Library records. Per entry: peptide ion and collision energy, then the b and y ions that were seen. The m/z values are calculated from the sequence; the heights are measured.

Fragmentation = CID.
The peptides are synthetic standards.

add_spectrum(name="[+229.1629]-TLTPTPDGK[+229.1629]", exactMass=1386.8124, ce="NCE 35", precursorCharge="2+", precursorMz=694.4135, moz=[433.297,843.477,955.530,545.350,444.302,645.377,944.525,331.218,743.450,1057.609,746.425,376.276,548.324,1012.551,323.192], abundance=[100,93,75,74,30,30,25,16,15,14,4,2,2,2,1], ann=["y2","y6","b7","b3","b2","y4","y7","b1","b5","y8","y5","y1","y3","b8","y4^2"])

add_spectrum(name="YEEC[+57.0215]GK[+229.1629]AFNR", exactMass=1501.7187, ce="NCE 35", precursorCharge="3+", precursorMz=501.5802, moz=[605.814,541.292,461.277,293.113,670.335,534.255,436.230,507.267,422.156,607.789,289.162,582.186,175.119,432.766,664.811], abundance=[100,31,20,17,13,9,7,7,5,5,3,3,2,2,2], ann=["y8^2","y7^2","y6^2","b2","y9^2","b7^2","y3","y4","b3","b8^2","y2","b4","y1","y5^2","b9^2"])

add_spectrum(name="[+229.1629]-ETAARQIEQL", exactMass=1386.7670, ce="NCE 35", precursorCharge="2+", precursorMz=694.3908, moz=[628.843,564.814,630.346,1029.569,359.213,500.293,602.335,443.751,531.298,379.722,1128.621,928.521,758.436,460.260,857.484,999.578,515.288,786.447,429.246,886.494,260.160,389.203], abundance=[100,94,35,20,13,13,13,11,11,10,9,8,7,6,6,6,4,4,2,2,1,1], ann=["b9^2","b8^2","y5","y9","b1","b7^2","b4","b6^2","b3","b5^2","b8","y8","b5","b2","y7","b7","y9^2","y6","y7^2","b6","y2","y3"])

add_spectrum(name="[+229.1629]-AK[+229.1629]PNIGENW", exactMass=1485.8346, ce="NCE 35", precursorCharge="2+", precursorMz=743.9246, moz=[584.858,641.880,658.465,491.826,829.384,520.337,435.284,1168.709,869.561,982.645,301.207,593.825,1039.666,1186.642,319.140,618.288], abundance=[100,78,50,28,26,24,22,15,13,11,7,7,7,7,4,4], ann=["b7^2","b8^2","b2","b5^2","y7","b6^2","b4^2","b7","b4","b5","b1","y8^2","b6","y8","y2","y5"])

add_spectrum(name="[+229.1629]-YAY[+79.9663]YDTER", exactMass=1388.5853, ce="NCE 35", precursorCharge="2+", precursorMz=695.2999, moz=[985.391,405.209,1215.481,997.366,393.234,707.300,870.364,464.271,304.162,683.299,926.329,1086.438,520.236], abundance=[100,67,17,13,10,7,6,5,3,3,3,3,2], ann=["b5","y3","b7","y7","b1","b3","b4","b2","y2","y5","y6","b6","y4"])

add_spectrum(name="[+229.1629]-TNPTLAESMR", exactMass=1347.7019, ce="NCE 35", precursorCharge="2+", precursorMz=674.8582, moz=[904.456,956.525,393.191,1018.499,445.261,756.445,827.482,643.361,331.218,1043.557,1174.598,593.271,706.355,522.234,807.403,306.159,542.314,452.731], abundance=[100,75,60,52,51,46,35,27,26,23,16,15,11,8,8,4,4,1], ann=["y8","b7","y3","y9","b2","b5","b6","b4","b1","b8","b9","y5","y6","y4","y7","y2","b3","y8^2"])

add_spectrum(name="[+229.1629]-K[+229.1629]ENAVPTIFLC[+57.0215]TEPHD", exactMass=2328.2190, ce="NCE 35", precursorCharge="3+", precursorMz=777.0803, moz=[981.542,500.813,1000.619,729.940,656.405,451.279,1329.614,368.156,786.482,415.760,599.863,866.497,1018.430,871.361,758.277,665.311,901.551,917.021,871.906,358.739,1311.804,271.104,598.247,716.471,1131.514,549.340,587.428,1232.562,294.218,714.845,830.514,436.184,497.199,1030.069,1198.720,1428.683,1458.872,1571.956,616.784,750.364], abundance=[100,87,70,68,53,50,44,37,32,24,20,20,17,16,15,14,13,11,10,9,9,6,6,6,5,4,4,4,3,3,3,2,2,2,2,2,2,2,1,1], ann=["b13^2","b5^2","b5","b9^2","b8^2","b4^2","y11","y3","b10^2","b3^2","b7^2","b11^2","y8","y7","y6","y11^2","b4","b12^2","y15^2","b2^2","b8","y2","y5","b2","y9","b6^2","b1","y10","b1^2","y12^2","b3","y7^2","y4","b14^2","b7","y12","b9","b10","y10^2","y13^2"])

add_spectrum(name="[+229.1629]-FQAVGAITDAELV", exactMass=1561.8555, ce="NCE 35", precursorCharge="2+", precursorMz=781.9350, moz=[916.545,760.409,675.403,732.424,803.461,1332.700,647.325,1186.631,1017.593,576.334,888.467,1203.657,505.297,1132.620,360.213,377.239,546.277,987.536,1058.573,231.170,831.446], abundance=[100,84,79,79,58,42,37,32,26,21,21,21,16,16,11,11,11,11,11,5,5], ann=["b7","y7","b4","b5","b6","b11","y6","y12","b8","b3","y9","b10","b2","b9","y3","b1","y5","y10","y11","y2","y8"])

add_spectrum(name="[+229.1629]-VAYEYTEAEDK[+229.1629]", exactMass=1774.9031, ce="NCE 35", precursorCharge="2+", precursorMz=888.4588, moz=[376.276,692.382,1085.535,691.382,1400.642,855.445,491.303,921.473,1084.536,329.239,563.339,400.276,820.425,1447.679,620.345,956.493,1213.579,1156.572,1285.615,1376.642,688.825,461.240], abundance=[100,61,58,39,30,25,24,22,22,21,21,20,20,18,15,11,10,9,8,8,6,2], ann=["y1","b4","b7","y4","b10","b5","y2","y6","y7","b1","b3","b2","y5","y10","y3","b6","y8","b8","b9","y9","y9^2","y6^2"])

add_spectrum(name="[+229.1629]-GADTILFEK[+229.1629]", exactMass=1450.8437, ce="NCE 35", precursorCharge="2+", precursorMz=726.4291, moz=[473.256,979.603,376.276,652.387,765.471,687.387,800.472,1076.583,574.303,505.318,947.540,1094.630,878.555,358.229,287.192,1165.667,583.337,490.305,383.239,547.818], abundance=[100,89,53,45,44,39,35,33,25,20,16,16,14,9,6,4,3,2,1,1], ann=["b3","y6","y1","y3","y4","b5","b6","b8","b4","y2","b7","y7","y5","b2","b1","y8","y8^2","y6^2","y4^2","y7^2"])

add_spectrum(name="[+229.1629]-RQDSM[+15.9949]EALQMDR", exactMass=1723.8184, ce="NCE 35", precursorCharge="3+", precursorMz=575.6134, moz=[315.182,775.861,549.245,175.119,496.737,532.256,652.827,662.329,733.366,1096.476,588.798,718.347], abundance=[100,75,42,17,17,17,17,17,17,17,8,8], ann=["b3^2","b11^2","y4","y1","b6^2","b7^2","b9^2","y5","y6","y9","b8^2","b10^2"])